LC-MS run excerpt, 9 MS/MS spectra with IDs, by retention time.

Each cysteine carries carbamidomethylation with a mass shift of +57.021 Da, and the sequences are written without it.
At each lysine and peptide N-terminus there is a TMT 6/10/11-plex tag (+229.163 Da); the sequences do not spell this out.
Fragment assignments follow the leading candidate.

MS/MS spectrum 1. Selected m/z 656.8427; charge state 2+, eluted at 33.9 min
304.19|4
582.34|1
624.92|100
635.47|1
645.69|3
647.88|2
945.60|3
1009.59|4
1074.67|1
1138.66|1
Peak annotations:
304.19: y2 +ER
1009.59: b6
1138.66: b7 +E
Suggested sequence: M(+15.99)QLYVEER, 90%
Molecular formula: C54[13C]4H94N13[15N]O18S; Matched intensity: 8%; Protein: Mitotic spindle assembly checkpoint protein MAD2B (MAD2L2, Q9UI95)

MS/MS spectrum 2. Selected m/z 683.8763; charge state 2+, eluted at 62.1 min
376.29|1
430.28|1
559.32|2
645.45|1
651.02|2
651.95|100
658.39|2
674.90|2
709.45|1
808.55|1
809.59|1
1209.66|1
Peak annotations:
376.29: y1 +K
709.45: y3 +WM(+15.99)
430.28: b2 +AE
559.32: b3 +E
658.39: b4 +V
674.90: p-H2O 2+
Suggested sequence: AEEVWM(+15.99)K, 90%
Molecular formula: C56[13C]8H101N11[15N]2O17S; Matched intensity: 8%; Protein: DNA repair endonuclease XPF (ERCC4, Q92889)

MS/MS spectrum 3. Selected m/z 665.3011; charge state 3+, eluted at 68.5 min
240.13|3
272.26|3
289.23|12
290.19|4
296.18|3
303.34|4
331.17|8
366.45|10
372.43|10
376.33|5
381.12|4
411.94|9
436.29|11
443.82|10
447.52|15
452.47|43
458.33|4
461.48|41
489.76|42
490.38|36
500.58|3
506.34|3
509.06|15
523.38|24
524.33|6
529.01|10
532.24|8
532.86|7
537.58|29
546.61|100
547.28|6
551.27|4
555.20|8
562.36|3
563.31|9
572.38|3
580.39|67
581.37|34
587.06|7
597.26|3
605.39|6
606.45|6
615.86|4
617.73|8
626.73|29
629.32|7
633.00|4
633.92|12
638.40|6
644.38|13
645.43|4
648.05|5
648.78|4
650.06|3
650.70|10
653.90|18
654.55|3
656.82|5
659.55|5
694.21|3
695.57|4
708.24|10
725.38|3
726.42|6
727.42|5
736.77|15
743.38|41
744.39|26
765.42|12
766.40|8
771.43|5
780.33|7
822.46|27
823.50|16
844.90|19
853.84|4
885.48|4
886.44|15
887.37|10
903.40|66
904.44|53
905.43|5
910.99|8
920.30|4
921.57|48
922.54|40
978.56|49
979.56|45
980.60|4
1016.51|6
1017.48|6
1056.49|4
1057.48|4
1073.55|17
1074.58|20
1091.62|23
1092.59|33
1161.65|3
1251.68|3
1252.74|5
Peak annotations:
289.23: y2 +NR
436.29: y3 +M(+15.99)
523.38: y4 +S
580.39: y5 +G
743.38: y6 +Y
372.43: y6 2+
903.40: y7 +C
452.47: y7 2+
1016.51: y8 +I
509.06: y8 2+
1073.55: y9 +G
695.57: y12 2+ +CGV
458.33: b2 +NN
605.39: b3 +F
765.42: b4 +C
822.46: b5 +G
411.94: b5 2+
921.57: b6 +V
461.48: b6 2+
978.56: b7 +G
489.76: b7 2+
1091.62: b8 +I
546.61: b8 2+
1251.68: b9 +C
626.73: b9 2+
708.24: b10 2+ +Y
736.77: b11 2+ +G
272.26: y2-NH3
562.36: y5-H2O
563.31: y5-NH3
725.38: y6-H2O
886.44: y7-NH3
1074.58: b8-NH3
537.58: y9 2+ or b8-H2O 2+
524.33: y4 isotope
581.37: y5 isotope
823.50: b5 isotope
887.37: y7-NH3 isotope
Suggested sequence: NNFCGVGICYGSM(+15.99)NR, 99%
Molecular formula: C79[13C]4H129N24[15N]O26S3; Matched intensity: 60%; Protein: E3 ubiquitin/ISG15 ligase TRIM25 (TRIM25, Q14258)

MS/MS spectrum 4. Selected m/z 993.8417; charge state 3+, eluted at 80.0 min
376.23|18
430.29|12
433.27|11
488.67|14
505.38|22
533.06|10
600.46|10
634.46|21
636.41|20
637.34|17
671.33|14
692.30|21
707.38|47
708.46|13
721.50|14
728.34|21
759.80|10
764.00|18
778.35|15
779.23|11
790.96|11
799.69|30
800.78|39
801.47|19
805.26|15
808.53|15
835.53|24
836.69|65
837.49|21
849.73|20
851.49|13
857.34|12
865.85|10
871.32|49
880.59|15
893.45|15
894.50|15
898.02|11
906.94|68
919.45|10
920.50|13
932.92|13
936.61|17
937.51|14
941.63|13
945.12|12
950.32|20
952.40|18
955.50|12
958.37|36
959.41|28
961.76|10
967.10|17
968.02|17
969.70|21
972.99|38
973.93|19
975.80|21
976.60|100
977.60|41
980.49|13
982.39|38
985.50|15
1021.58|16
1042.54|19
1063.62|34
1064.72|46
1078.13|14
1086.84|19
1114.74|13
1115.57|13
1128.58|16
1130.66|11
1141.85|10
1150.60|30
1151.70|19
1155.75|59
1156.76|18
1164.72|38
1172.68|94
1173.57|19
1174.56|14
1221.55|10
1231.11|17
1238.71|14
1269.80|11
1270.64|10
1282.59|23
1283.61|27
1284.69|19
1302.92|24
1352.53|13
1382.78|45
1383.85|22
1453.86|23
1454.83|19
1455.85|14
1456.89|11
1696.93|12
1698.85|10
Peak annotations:
376.23: y1 +K
433.27: y2 +G
634.46: y5 +GGS
721.50: y6 +S
808.53: y7 +S
976.60: y9 +PA
1063.62: y10 +S
1150.60: y11 +S
764.00: y15 2+
799.69: y16 2+ +A
969.70: y19 2+ +INI
600.46: b3 +QEI
1155.75: b8
1269.80: b9 +N
1382.78: b10 +I
1453.86: b11 +A
836.69: b13 2+ +M(+15.99)A
1086.84: b19 2+
1164.72: b21-H2O 2+
1221.55: y12 or b23-H2O 2+
1302.92: b25 2+ or y25-H2O 2+
977.60: y9 isotope
1151.70: y11 isotope
1156.76: b8 isotope
1270.64: b9 isotope
1383.85: b10 isotope
1454.83: b11 isotope
Suggested sequence: QEIQEGQINIAM(+15.99)ASASSPASSGGSGK, 99%
Molecular formula: C117[13C]8H209N33[15N]2O46S; Matched intensity: 34%; Protein: BRCA1-associated protein (BRAP, Q7Z569)

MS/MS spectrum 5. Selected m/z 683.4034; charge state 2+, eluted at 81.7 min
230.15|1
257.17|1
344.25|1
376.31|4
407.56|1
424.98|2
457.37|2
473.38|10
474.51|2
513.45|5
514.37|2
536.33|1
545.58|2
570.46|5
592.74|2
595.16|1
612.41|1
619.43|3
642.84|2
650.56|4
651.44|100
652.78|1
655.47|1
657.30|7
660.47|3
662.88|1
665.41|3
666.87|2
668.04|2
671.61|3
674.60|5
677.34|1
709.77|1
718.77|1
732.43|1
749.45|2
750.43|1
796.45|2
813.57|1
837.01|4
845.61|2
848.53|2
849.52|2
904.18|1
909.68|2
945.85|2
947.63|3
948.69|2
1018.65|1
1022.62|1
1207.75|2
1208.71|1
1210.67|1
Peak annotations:
376.31: y1 +K
536.33: y2 +C
796.45: y4 +IM(+15.99)
909.68: y5 +L
457.37: b2 +NL
570.46: b3 +L
665.41: y3-H2O
674.60: p-H2O 2+
Suggested sequence: NLLIM(+15.99)CK, 90%
Molecular formula: C54[13C]8H110N12[15N]2O15S2; Matched intensity: 12%; Protein: HAUS augmin-like complex subunit 8 (HAUS8, Q9BT25)

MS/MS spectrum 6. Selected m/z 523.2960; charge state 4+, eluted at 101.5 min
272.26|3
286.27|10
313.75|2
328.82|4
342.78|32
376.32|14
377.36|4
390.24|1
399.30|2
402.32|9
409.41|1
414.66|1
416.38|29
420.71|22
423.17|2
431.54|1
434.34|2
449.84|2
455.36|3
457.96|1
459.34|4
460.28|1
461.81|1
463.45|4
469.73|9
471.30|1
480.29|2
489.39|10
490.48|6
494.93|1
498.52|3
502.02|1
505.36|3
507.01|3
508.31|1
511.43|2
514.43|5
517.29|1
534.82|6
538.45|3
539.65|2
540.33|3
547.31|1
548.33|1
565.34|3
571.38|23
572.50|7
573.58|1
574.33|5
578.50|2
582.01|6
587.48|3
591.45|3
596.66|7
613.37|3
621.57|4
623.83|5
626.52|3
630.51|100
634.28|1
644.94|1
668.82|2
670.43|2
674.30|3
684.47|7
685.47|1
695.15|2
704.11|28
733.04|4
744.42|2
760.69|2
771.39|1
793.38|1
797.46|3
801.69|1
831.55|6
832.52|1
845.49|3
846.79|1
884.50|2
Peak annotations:
376.32: y1 +K
489.39: y2 +I
626.52: y3 +H
538.45: y7 2+
582.01: y8 2+ +S
630.51: y9 2+ +P
420.71: y9 3+
704.11: y10 2+ +F
469.73: y10 3+
571.38: b3 +FGH
286.27: b3 2+
684.47: b4 +I
342.78: b4 2+
831.55: b5 +F
587.48: b9 2+
733.04: b11 2+ +YQ
416.38: b5 2+ or b2-H2O
572.50: b3 isotope
685.47: b4 isotope
832.52: b5 isotope
Suggested sequence: FGHIFPSSAYQHIK, 99%
Molecular formula: C94[13C]8H150N22[15N]2O23; Matched intensity: 68%; Protein: Bromodomain and WD repeat-containing protein 3 (BRWD3, Q6RI45)

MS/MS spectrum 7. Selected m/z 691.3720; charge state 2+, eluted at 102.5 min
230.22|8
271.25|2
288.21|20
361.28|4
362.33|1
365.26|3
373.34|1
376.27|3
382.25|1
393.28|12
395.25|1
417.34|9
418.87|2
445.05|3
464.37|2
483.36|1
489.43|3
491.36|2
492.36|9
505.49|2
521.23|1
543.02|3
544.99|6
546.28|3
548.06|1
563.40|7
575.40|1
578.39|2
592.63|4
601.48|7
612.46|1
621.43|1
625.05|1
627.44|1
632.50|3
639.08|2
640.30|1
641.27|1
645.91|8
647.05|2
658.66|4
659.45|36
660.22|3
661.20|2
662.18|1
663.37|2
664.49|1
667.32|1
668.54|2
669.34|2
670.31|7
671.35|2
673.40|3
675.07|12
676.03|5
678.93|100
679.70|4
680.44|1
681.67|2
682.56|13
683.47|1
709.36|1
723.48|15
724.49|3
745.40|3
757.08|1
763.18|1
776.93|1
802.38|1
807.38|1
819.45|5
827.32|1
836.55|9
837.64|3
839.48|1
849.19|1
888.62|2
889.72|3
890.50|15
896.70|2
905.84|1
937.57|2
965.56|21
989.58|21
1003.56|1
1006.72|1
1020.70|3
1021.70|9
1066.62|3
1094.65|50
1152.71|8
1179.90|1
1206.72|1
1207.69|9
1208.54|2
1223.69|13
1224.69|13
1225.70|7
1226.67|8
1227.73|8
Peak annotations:
288.21: y2 +LR
417.34: y3 +E
546.28: y4 +E
659.45: y5 +L
819.45: y6 +C
890.50: y7 +A
989.58: y8 +V
393.28: b1 +Y
492.36: b2 +V
563.40: b3 +A
723.48: b4 +C
836.55: b5 +L
965.56: b6 +E
1094.65: b7 +E
1207.69: b8 +L
365.26: a1
464.37: a2
937.57: a6
1066.62: a7
682.56: p-H2O 2+
724.49: b4 isotope
837.64: b5 isotope
1208.54: b8 isotope
Suggested sequence: YVACLEELR, 99%
Molecular formula: C58[13C]4H101N14[15N]O18S; Matched intensity: 45%; Protein: Inositol-trisphosphate 3-kinase C (ITPKC, Q96DU7)

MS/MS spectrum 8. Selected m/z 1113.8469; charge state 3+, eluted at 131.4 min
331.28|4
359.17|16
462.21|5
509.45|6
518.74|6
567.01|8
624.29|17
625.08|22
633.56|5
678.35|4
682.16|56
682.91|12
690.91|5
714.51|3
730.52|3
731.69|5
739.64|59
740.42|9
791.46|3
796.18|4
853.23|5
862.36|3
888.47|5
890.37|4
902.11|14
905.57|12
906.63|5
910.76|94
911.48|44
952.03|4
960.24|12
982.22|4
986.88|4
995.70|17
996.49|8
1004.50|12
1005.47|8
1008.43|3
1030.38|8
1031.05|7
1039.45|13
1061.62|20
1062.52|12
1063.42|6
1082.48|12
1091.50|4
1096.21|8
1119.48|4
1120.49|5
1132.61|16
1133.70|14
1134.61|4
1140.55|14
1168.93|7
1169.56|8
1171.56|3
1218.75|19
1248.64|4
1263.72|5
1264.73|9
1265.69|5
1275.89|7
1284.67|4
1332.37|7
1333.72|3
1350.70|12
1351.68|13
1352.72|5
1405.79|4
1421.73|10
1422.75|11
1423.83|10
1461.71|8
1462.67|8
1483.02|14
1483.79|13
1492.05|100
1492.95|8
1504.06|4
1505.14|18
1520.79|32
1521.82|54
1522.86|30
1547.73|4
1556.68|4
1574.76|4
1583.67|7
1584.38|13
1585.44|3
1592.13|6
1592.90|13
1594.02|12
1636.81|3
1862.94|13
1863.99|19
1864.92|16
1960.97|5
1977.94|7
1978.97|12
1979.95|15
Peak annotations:
462.21: y4
678.35: y6 +SE
791.46: y7 +L
905.57: y8 +N
1004.50: y9 +V
1061.62: y10 +G
1263.72: y12 +MA
1350.70: y13 +S
1421.73: y14 +A
1520.79: y15 +V
1862.94: y18 +IND
1977.94: y19 +D
359.17: b1 +E
714.51: b6
509.45: b8 2+ +FR
624.29: b10 2+ +DD
682.16: b11 2+ +D
739.64: b12 2+ +D
910.76: b15 2+ +IND
960.24: b16 2+ +V
995.70: b17 2+ +A
1039.45: b18 2+ +S
1547.73: b28 2+
888.47: y8-NH3
1333.72: y13-NH3
1960.97: y19-NH3
331.28: a1
567.01: b9 2+ or y11 2+
1132.61: y11 or b9
906.63: y8 isotope
1005.47: y9 isotope
1062.52: y10 isotope
1422.75: y14 isotope
Suggested sequence: EPGGGSFRDDDDINDVASMAGVNLSEESAR, 99%
Molecular formula: C133[13C]4H216N39[15N]O55S; Matched intensity: 41%; Protein: Transcription initiation factor TFIID subunit 4 (TAF4, O00268)

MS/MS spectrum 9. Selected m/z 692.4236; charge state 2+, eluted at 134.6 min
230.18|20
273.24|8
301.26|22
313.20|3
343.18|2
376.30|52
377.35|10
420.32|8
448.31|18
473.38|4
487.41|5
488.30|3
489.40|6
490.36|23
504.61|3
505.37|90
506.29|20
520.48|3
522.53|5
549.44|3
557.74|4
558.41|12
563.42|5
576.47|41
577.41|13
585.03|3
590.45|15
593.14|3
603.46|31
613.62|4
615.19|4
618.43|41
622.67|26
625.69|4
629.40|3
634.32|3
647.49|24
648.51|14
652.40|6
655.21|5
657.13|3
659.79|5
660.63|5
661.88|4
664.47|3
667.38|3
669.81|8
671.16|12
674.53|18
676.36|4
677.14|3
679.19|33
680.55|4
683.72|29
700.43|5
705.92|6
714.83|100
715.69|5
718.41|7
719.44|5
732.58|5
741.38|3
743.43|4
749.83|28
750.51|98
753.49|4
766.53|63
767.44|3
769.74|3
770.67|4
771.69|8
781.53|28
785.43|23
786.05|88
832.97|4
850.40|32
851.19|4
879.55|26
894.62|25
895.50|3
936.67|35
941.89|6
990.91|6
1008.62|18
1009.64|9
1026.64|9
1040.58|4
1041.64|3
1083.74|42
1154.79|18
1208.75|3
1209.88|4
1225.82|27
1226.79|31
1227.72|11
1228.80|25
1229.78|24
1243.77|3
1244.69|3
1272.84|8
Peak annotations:
376.30: y1 +K
490.36: y2 +N
603.46: y3 +L
766.53: y4 +Y
879.55: y5 +I
936.67: y6 +G
1083.74: y7 +F
301.26: b1 +A
448.31: b2 +F
505.37: b3 +G
618.43: b4 +I
781.53: b5 +Y
894.62: b6 +L
1008.62: b7 +N
473.38: y2-NH3
487.41: b3-H2O
273.24: a1
420.32: a2
590.45: a4
753.49: a5
683.72: p-H2O 2+
377.35: y1 isotope
506.29: b3 isotope
767.44: y4 isotope
895.50: b6 isotope
1009.64: b7 isotope
Suggested sequence: AFGIYLNK, 99%
Molecular formula: C61[13C]8H108N12[15N]2O15; Matched intensity: 40%; Protein: Outer kinetochore KNL1 complex subunit KNL1 (KNL1, Q8NG31)

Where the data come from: The specimen is from Homo sapiens. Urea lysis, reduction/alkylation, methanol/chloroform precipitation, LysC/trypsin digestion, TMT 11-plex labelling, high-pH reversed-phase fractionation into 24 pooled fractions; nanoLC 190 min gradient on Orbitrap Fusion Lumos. Sample details: run type: fraction series; strain: Jurkat; material: cells; health: T-cell acute lymphoblastic leukemia cell line; time: 4 hours; tmt channels: vehicle (DMSO) x3, ALV1 1 µM, ALV2 1 µM; fraction: 16. Digest: trypsin. Which instrument and fragmentation? Orbitrap Fusion Lumos and CID. Low-resolution MS/MS; allow 0.5 m/z on fragment masses.